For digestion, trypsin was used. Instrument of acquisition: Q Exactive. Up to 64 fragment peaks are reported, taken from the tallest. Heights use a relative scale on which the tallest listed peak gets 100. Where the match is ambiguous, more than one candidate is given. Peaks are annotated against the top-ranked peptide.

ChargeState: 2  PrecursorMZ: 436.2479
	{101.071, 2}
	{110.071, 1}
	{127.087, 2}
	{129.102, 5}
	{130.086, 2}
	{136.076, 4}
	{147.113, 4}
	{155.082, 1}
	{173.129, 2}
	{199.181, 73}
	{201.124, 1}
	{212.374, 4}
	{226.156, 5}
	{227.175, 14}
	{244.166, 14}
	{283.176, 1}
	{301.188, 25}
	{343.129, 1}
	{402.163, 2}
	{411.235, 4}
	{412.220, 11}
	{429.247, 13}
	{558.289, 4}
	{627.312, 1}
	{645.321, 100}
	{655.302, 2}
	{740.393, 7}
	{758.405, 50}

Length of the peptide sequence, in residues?
It has 8 residues.

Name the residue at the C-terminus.
Lysine [K].

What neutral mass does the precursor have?
(m/z − 1.00728) × 2 = 870.481 Da.

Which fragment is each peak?
immonium Q at 101.07, internal GP-CO at 127.09, y(1)-H2O at 129.10, y(1)-NH3 at 130.09, y(1) at 147.11, internal GP at 155.08, internal LS-CO at 173.13, a(2) at 199.18, internal LS at 201.12, y(2)-H2O at 226.16, b(2) at 227.18, y(2) at 244.17, y(3)-H2O at 283.18, y(3) at 301.19, internal SEQG at 402.16, y(4)-H2O at 411.24, y(4)-NH3 at 412.22, y(4) at 429.25, y(5) at 558.29, y(6)-H2O at 627.31, y(6) at 645.32, y(7)-H2O at 740.39, y(7) at 758.41

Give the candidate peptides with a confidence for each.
{"ILSEQGPK": 0.99}

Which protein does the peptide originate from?
Uncharacterized HTH-type transcriptional regulator YpoP (ypoP, P54182), residues 44 to 51.

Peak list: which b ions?
b2.

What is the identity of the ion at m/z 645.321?
At m/z 645.321: y(6), corresponding to the last 6 residues (SEQGPK), charge 1+.